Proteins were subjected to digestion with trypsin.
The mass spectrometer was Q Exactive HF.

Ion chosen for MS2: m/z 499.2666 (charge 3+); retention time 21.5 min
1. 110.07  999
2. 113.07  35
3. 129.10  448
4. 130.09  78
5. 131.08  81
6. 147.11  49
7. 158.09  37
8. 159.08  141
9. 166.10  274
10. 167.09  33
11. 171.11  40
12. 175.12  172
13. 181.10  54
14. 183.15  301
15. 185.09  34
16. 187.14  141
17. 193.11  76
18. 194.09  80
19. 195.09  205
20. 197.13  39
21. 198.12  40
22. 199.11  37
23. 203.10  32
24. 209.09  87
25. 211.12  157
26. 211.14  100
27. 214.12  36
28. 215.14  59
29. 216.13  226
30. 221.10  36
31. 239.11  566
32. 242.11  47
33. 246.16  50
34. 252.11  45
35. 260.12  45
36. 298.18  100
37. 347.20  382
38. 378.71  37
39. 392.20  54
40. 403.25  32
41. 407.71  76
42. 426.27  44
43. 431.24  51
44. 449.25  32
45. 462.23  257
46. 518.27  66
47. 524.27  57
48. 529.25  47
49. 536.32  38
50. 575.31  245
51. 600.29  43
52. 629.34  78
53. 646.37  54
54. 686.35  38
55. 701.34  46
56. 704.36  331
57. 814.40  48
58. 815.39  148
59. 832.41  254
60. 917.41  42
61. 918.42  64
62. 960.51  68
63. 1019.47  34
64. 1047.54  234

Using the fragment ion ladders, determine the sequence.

Precursor m/z 499.2666 at 3+ works out to 1494.778 Da neutral mass.

y ladder (C-terminus first), start = water + proton (19.018):
y1 175.12: +156.10 = R
y2 246.16: +71.04 = A
y3 347.20: +101.04 = T
y4 462.23: +115.03 = D
y5 575.31: +113.08 = L/I
y6 704.36: +129.05 = E
y7 832.41: +128.05 = Q
y8 960.51: +128.10 = K
y9 1047.54: +87.03 = S
Step from the final y ion to the whole peptide (MH+): 448.25 = a gap that this step does not resolve

b series, N-terminal residue first, counted from a proton (1.007):
b2 239.11: +238.10 = possibly H + T
b4 449.25: +210.14 = possibly L/I + P

Result: [238.10 Da][210.14 Da]SKQELDTAR, incomplete where a mass is shown. L is written for L/I.

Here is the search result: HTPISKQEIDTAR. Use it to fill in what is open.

238.10 = HT (calculated 238.107)
210.14 = PI (calculated 210.137)
Peptide mass: 1494.779 Da (calculated).

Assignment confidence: very high, 99%
Matched peaks:
110.07 → imm. H
239.11 → b(2)
347.20 → y(3)
704.36 → y(6)
183.15 → internal PI-CO
462.23 → y(4)
832.41 → y(7)
575.31 → y(5)
1047.54 → y(9)
216.13 → internal SK
175.12 → y(1)
211.12 → a(2)
815.39 → y(7)-NH3
298.18 → internal PIS
211.14 → internal PI
629.34 → y(11)^2
407.71 → y(7)-H2O^2
960.51 → y(8)
518.27 → b(5)-H2O
524.27 → y(9)^2
181.10 → internal TP-H2O
646.37 → b(6)-H2O
431.24 → b(4)-H2O
246.16 → y(2)
814.40 → y(7)-H2O
426.27 → internal PISK
171.11 → internal TP-CO
198.12 → internal SK-H2O
686.35 → y(6)-H2O
158.09 → y(1)-NH3
199.11 → internal TP
221.10 → b(2)-H2O
449.25 → b(4)